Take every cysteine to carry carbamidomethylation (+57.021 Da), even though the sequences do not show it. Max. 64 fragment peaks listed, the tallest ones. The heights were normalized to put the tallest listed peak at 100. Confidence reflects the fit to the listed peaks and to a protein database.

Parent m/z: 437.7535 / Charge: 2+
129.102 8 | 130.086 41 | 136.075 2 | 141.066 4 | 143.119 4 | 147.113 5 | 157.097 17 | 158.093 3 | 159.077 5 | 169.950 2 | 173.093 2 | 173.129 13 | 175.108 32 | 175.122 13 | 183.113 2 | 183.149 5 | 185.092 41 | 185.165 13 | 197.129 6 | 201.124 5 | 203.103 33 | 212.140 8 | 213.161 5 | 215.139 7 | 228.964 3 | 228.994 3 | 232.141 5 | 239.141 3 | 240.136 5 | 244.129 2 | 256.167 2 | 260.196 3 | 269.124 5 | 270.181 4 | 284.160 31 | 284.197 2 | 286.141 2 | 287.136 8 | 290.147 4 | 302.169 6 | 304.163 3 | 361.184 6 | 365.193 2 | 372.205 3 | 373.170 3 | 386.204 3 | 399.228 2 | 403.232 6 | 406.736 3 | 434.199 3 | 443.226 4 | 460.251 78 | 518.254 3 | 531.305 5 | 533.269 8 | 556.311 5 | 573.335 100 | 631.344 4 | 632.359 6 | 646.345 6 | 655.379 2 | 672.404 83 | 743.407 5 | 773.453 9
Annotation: [(175.122, "y1 +R"), (304.163, "y2 +E"), (403.232, "y3 +V"), (460.251, "y4 +G"), (573.335, "y5 +L"), (672.404, "y6 +V"), (773.453, "y7 +T"), (203.103, "b2 +TT"), (302.169, "b3 +V"), (158.093, "y1-NH3"), (287.136, "y2-NH3"), (386.204, "y3-NH3"), (443.226, "y4-NH3"), (556.311, "y5-NH3"), (655.379, "y6-NH3"), (185.092, "b2-H2O"), (284.160, "b3-H2O"), (175.108, "a2"), (129.102, "internal GV-CO"), (157.097, "internal GV"), (173.129, "internal TV-CO"), (183.113, "internal TV-H2O"), (185.165, "internal VL-CO"), (201.124, "internal TV"), (213.161, "internal VL"), (270.181, "internal VLG"), (286.141, "internal GVE")]
What it could be: {"TTVLGVER": 0.99}
Monoisotopic mass: 873.4920 Da; Precursor error: +0.5 ppm; Matched intensity: 74%; Backbone bonds with an ion: 7 of 7; Measured neutral mass: 873.492 Da; Residues whose order the peaks leave open: none

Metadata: Sample conditions: organism: Metallosphaera javensis; material: whole cells; treatment: none (host monoculture). Digested with trypsin. Recorded with HCD fragmentation (instrument: Orbitrap Exploris 480).